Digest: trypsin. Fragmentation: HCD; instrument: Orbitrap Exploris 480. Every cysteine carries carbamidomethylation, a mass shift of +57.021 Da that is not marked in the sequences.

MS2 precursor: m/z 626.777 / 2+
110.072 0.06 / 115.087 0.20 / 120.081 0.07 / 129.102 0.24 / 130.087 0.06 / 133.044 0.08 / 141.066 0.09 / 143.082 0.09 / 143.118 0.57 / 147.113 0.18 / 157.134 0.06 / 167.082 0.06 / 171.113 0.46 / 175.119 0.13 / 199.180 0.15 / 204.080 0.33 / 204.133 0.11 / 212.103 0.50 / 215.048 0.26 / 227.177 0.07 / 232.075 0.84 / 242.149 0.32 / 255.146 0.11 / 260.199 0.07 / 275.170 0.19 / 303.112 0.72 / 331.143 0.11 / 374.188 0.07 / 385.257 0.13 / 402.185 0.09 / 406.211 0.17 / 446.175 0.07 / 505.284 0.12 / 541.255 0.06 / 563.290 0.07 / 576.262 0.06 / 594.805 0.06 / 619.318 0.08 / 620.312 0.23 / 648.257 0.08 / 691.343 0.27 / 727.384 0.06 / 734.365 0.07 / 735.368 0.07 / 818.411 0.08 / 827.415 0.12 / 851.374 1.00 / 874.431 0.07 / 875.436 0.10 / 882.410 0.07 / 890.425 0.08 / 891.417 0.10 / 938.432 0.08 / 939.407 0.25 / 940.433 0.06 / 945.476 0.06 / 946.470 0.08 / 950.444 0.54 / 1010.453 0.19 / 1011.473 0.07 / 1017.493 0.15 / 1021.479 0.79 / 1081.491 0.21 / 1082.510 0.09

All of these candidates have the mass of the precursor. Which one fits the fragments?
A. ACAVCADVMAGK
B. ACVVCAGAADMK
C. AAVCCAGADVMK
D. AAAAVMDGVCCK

ACAVCADVMAGK, listed as A. Series b and y, matched ions: 12 for A, 4 for B, 8 for C and 2 for D.

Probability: 0.99
Interpreted peaks:
- y1-H2O, 129.102
- y1-NH3, 130.087
- immonium C(cam), 133.044
- int AV-CO, 143.118
- y1, 147.113
- int AV, 171.113
- a2, 204.080
- y2, 204.133
- b2, 232.075
- y3, 275.170
- b3, 303.112
- int CAV, 331.143
- y4, 406.211
- y5, 505.284
- y6, 620.312
- y7, 691.343
- y8, 851.374
- y9, 950.444
- y10, 1021.479